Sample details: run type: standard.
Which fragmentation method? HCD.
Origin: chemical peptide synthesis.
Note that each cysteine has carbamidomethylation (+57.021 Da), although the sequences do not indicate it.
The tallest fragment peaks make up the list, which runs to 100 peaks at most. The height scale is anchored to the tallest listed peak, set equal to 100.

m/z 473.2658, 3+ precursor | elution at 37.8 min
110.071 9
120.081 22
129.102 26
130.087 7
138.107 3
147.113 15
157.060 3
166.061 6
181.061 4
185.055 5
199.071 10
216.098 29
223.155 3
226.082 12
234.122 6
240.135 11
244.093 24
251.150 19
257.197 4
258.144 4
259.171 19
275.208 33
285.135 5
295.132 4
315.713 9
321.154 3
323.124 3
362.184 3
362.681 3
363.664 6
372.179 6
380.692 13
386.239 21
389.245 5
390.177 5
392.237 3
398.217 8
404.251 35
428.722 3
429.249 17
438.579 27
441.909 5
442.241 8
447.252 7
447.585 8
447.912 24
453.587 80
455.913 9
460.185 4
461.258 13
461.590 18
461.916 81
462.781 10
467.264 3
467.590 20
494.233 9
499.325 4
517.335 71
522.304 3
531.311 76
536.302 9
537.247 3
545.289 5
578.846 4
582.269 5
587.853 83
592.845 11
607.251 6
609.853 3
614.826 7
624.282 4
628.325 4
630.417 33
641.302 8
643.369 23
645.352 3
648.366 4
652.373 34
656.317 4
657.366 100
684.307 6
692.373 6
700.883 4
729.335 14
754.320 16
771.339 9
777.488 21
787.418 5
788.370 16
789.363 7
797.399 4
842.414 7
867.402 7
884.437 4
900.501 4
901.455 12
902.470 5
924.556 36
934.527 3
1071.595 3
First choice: NEIHFFLIEKK (99%)
PTMs: none
Theoretical neutral mass: 1416.7765 Da
Precursor mass error: -0.7 ppm
Share of listed intensity explained: 56%
Backbone bonds with an ion: 10 of 10
Peak identities: immonium H = 110.071 | immonium F = 120.081 | y1-H2O = 129.102 | y1-NH3 = 130.087 | y2^2+ = 138.107 | y1 = 147.113 | a2 = 216.098 | IH-CO internal = 223.155 | b2-H2O = 226.082 | EK-H2O internal = 240.135 | b2 = 244.093 | IH internal = 251.150 | y2-H2O = 257.197 | EK internal = 258.144 | y4^2+ = 259.171 | y2 = 275.208 | HF internal = 285.135 | y5^2+ = 315.713 | b5^2+ = 321.154 | y3-H2O = 386.239 | y6^2+ = 389.245 | y9^3+ = 392.237 | IHF internal = 398.217 | y3 = 404.251 | y7^2+ = 462.781 | precursor-H2O^3+ = 467.264 | precursor-NH3^3+ = 467.590 | b4 = 494.233 | y4-H2O = 499.325 | y4 = 517.335 | y8-H2O^2+ = 522.304 | y8^2+ = 531.311 | IHFF internal = 545.289 | y9-H2O^2+ = 578.846 | y9^2+ = 587.853 | b5-NH3 = 624.282 | y5 = 630.417 | b5 = 641.302 | y10-H2O^2+ = 643.369 | y10^2+ = 652.373 | b6-NH3 = 771.339 | y6 = 777.488 | b6 = 788.370 | b7-NH3 = 884.437 | b7 = 901.455 | y7 = 924.556